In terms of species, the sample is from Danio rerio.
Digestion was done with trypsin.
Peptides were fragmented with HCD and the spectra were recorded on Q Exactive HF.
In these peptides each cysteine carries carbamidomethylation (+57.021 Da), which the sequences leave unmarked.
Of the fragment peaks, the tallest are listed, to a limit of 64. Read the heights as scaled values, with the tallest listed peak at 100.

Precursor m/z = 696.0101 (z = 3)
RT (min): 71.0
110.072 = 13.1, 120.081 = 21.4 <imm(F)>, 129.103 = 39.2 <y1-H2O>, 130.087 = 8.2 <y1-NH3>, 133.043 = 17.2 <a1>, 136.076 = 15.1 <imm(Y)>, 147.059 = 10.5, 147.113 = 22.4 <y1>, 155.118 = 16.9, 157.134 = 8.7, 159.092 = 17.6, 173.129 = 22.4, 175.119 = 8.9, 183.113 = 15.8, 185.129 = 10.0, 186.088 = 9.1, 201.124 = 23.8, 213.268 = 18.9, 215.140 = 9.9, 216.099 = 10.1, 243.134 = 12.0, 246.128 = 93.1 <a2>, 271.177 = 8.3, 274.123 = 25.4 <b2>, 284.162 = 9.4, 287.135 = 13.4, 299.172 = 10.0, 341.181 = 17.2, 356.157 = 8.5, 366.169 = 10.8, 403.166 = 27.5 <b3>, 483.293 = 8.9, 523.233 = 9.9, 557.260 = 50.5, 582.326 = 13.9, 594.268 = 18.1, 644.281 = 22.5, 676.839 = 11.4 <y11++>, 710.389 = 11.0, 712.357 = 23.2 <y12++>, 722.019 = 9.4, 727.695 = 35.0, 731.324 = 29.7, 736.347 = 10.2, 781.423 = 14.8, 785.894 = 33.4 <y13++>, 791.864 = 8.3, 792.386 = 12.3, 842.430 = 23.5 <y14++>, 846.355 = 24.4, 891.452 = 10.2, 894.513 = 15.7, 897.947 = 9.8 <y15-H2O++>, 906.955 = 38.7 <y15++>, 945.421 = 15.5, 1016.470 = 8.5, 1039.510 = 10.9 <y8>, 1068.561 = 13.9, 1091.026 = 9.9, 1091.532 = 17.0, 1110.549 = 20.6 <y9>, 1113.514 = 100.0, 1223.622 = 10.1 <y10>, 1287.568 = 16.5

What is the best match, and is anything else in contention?
* CLELFAELAEDKDNYKK: confident, 99%

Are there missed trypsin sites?
The number of missed sites is 2: after K12 and K16.